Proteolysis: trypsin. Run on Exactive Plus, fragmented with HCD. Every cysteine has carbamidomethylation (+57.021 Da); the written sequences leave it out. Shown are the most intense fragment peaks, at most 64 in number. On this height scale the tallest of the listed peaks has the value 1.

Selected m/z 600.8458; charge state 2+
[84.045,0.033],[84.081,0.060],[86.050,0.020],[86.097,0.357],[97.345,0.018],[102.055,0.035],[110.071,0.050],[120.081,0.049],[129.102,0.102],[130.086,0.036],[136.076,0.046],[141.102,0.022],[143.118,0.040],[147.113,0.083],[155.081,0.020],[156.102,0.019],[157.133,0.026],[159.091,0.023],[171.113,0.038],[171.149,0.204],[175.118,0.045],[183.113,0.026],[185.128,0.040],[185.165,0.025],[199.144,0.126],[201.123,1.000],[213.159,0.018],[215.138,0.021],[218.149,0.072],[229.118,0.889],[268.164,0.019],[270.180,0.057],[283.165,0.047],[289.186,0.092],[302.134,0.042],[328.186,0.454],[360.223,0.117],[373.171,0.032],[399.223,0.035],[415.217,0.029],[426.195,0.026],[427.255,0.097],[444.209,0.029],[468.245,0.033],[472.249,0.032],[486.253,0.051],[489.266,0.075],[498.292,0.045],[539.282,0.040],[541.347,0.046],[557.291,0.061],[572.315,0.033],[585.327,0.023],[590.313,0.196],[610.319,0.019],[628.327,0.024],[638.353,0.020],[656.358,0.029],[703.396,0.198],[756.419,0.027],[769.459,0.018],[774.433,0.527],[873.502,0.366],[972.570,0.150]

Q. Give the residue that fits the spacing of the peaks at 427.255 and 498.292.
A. The gap amounts to 71.037; the matching residue is alanine (A) at residue mass 71.037.

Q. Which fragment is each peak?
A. 147.113 y1 +K, 218.149 y2 +A, 289.186 y3 +A, 360.223 y4 +A, 489.266 y5 +E, 590.313 y6 +T, 703.396 y7 +L, 774.433 y8 +A, 873.502 y9 +V, 972.570 y10 +V, 229.118 b2 +DI, 328.186 b3 +V, 427.255 b4 +V, 498.292 b5 +A, 129.102 y1-H2O, 130.086 y1-NH3, 756.419 y8-H2O, 201.123 a2, 143.118 internal-VA-CO, 157.133 internal-AL-CO, 171.113 internal-VA, 171.149 internal-VV-CO, 185.128 internal-AL, 185.165 internal-IV-CO, 199.144 internal-VV, 213.159 internal-IV, 215.138 internal-LT, 270.180 internal-VVA, 302.134 internal-TEA, 373.171 internal-TEAA, 415.217 internal-ALTE, 84.045 imm. E-H2O, 84.081 imm. K-NH3, 86.097 imm. L/I, 102.055 imm. E

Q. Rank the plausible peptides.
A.
* DIVVALTEAAAK (confidence 0.99)